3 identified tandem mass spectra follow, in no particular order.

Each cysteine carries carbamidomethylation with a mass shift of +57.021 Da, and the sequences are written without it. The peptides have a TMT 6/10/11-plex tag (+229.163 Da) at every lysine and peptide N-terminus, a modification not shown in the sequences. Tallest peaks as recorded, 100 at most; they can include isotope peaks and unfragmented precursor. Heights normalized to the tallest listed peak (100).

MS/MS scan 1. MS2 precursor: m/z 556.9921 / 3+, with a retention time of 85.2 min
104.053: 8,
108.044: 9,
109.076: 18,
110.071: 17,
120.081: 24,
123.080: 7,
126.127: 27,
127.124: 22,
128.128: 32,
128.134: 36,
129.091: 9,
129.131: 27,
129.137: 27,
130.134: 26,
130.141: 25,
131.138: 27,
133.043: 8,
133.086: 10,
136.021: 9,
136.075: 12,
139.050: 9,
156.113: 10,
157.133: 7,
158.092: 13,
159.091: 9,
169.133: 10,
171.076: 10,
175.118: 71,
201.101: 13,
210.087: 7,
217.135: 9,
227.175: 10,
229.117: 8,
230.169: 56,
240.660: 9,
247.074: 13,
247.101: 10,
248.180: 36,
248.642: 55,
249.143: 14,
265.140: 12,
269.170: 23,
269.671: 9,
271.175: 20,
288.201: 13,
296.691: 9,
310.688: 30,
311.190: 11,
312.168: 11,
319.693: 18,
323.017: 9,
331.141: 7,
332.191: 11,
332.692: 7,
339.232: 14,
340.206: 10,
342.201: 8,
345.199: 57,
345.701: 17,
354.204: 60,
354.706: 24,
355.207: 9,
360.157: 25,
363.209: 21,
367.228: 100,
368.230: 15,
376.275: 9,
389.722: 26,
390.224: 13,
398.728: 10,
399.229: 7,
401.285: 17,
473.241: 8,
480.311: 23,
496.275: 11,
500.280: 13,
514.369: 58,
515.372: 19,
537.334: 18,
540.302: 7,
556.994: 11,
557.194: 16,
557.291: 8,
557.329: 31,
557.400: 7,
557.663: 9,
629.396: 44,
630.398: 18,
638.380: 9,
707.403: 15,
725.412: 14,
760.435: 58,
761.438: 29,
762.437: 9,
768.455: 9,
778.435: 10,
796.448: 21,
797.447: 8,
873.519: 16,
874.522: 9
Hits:
* HIGTSAIMDLLLR (0.98)
Precursor error: -3.0 ppm; Explained intensity: 70%; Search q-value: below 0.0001; Order not shown by the fragments: none
Explained peaks: 175.118: y1+ | 288.201: y2+ | 401.285: y3+ | 514.369: y4+ | 629.396: y5+ | 760.435: y6+ | 873.519: y7+ | 367.228: b1+ | 480.311: b2+ | 240.660: b2++ | 537.334: b3+ | 269.170: b3++ | 638.380: b4+ | 319.693: b4++ | 725.412: b5+ | 363.209: b5++ | 796.448: b6+ | 398.728: b6++ | 158.092: y1-NH3+ | 271.175: y2-NH3+ | 310.688: b4-H2O++ | 707.403: b5-H2O+ | 354.204: b5-H2O++ | 778.435: b6-H2O+ | 389.722: b6-H2O++ | 339.232: a1+ | 768.455: a6+ | 556.994: prec+++ | 227.175: internal-LL | 229.117: internal-DL | 247.074: internal-MD | 342.201: internal-DLL | 360.157: internal-IMD | 473.241: internal-IMDL | 104.053: M immonium | 110.071: H immonium | 230.169: tag ion | 126.127: tag reporter | 127.124: tag reporter | 128.128: tag reporter | 128.134: tag reporter | 129.131: tag reporter | 129.137: tag reporter | 130.134: tag reporter | 130.141: tag reporter | 131.138: tag reporter | 269.671: b3++ 13C | 311.190: b4-H2O++ 13C | 354.706: b5-H2O++ 13C | 355.207: b5-H2O++ 13C2 | 368.230: b1+ 13C | 390.224: b6-H2O++ 13C | 399.229: b6++ 13C | 515.372: y4+ 13C | 630.398: y5+ 13C | 761.438: y6+ 13C | 762.437: y6+ 13C2 | 797.447: b6+ 13C | 874.522: y7+ 13C

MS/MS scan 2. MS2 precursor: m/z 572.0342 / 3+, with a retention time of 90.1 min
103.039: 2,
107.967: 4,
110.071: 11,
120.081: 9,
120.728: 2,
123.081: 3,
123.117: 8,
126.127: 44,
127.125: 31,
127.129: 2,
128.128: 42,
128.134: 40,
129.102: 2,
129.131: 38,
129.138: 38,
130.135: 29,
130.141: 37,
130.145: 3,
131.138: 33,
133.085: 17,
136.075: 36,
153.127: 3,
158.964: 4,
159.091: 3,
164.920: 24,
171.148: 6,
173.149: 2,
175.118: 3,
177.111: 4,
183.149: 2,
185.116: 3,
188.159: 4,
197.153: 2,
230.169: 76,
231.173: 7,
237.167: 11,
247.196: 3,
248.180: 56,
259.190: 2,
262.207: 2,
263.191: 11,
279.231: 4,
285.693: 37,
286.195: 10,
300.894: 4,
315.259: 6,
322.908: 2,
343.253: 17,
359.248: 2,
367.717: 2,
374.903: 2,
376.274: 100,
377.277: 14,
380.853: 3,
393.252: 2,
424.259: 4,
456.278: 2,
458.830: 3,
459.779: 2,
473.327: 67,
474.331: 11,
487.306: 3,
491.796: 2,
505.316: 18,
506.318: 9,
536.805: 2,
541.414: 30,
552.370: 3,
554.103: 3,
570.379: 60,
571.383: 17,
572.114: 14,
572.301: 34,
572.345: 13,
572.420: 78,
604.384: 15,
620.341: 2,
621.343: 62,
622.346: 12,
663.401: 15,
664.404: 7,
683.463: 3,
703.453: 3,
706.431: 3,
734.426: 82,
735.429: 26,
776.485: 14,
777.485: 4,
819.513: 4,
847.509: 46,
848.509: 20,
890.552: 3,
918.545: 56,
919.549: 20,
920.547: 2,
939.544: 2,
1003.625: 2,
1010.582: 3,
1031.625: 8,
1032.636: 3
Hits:
* LYDILALLPPK (0.99)
Precursor error: -2.2 ppm; Explained intensity: 70%; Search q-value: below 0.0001; From protein: HEAT repeat-containing protein 5B (Heatr5b, Q8C547); Residues: 673-683; Order not shown by the fragments: Y2-D3
Explained peaks: 376.274: y1+ | 473.327: y2+ | 237.167: y2++ | 570.379: y3+ | 285.693: y3++ | 683.463: y4+ | 343.253: b1+ | 621.343: b3+ | 734.426: b4+ | 847.509: b5+ | 918.545: b6+ | 1031.625: b7+ | 359.248: y1-NH3+ | 552.370: y3-H2O+ | 315.259: a1+ | 706.431: a4+ | 819.513: a5+ | 890.552: a6+ | 136.075: Y immonium | 230.169: tag ion | 126.127: tag reporter | 127.125: tag reporter | 127.129: tag reporter | 128.128: tag reporter | 128.134: tag reporter | 129.131: tag reporter | 129.138: tag reporter | 130.135: tag reporter | 130.141: tag reporter | 130.145: tag reporter | 131.138: tag reporter | 231.173: tag ion 13C | 286.195: y3++ 13C | 377.277: y1+ 13C | 474.331: y2+ 13C | 571.383: y3+ 13C | 622.346: b3+ 13C | 735.429: b4+ 13C | 848.509: b5+ 13C | 919.549: b6+ 13C | 920.547: b6+ 13C2 | 1032.636: b7+ 13C

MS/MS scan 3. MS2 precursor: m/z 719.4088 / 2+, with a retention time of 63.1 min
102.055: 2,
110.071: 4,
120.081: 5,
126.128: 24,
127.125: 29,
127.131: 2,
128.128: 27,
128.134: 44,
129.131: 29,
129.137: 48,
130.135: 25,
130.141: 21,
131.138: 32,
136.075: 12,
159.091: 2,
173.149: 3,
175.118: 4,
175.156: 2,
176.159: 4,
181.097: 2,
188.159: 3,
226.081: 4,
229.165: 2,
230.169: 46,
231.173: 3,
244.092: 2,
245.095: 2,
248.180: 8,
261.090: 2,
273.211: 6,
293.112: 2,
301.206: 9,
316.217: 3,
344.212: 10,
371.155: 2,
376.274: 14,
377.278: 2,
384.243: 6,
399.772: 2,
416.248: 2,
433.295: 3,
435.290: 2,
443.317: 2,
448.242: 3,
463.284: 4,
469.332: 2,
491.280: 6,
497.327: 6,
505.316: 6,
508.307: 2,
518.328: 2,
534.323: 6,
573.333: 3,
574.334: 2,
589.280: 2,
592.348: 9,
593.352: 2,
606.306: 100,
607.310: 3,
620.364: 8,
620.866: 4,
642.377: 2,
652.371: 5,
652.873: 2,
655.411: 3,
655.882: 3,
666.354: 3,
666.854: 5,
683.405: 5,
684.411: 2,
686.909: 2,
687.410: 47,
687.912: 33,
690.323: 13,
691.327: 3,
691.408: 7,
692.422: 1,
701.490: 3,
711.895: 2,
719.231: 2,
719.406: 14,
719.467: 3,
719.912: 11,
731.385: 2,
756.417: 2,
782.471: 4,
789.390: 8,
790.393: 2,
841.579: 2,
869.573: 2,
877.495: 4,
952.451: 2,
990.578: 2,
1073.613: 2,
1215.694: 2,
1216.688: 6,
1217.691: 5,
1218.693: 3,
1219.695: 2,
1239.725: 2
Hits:
* AM(+15.99)LWVSEK (0.90)
Precursor error: -5.1 ppm; Explained intensity: 62%; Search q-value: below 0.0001; From protein: ATP-dependent 6-phosphofructokinase, liver type (Pfkl, P12382); Residues: 682-689; Order not shown by the fragments: W4-V5
Explained peaks: 376.274: y1+ | 505.316: y2+ | 592.348: y3+ | 877.495: y5+ | 990.578: y6+ | 301.206: b1+ | 448.242: b2+ | 574.334: y3-H2O+ | 1073.613: y7-CH4SO+ | 384.243: b2-CH4SO+ | 497.327: b3-CH4SO+ | 683.405: b4-CH4SO+ | 782.471: b5-CH4SO+ | 273.211: a1+ | 687.410: prec-CH4SO++ | 719.406: prec++ | 102.055: E immonium | 159.091: W immonium | 230.169: tag ion | 126.128: tag reporter | 127.125: tag reporter | 127.131: tag reporter | 128.128: tag reporter | 128.134: tag reporter | 129.131: tag reporter | 129.137: tag reporter | 130.135: tag reporter | 130.141: tag reporter | 131.138: tag reporter | 231.173: tag ion 13C | 377.278: y1+ 13C | 593.352: y3+ 13C | 684.411: b4-CH4SO+ 13C | 687.912: prec-CH4SO++ 13C | 719.912: prec++ 13C

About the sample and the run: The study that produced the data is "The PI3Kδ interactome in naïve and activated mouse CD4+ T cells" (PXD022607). The sample under study is from Mus musculus. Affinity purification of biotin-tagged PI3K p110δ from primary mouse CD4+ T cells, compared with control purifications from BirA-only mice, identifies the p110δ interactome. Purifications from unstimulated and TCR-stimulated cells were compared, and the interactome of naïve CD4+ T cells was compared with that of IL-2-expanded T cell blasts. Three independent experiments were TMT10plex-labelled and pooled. Experimental condition: material: CD4+ T cell blasts; extract: streptavidin affinity purification; mixed: p110δ-AviTag vs control pull-down, unstimulated vs TCR-stimulated. Proteins were proteolysed with trypsin. Mass spectrometer Q Exactive Plus, fragmentation HCD.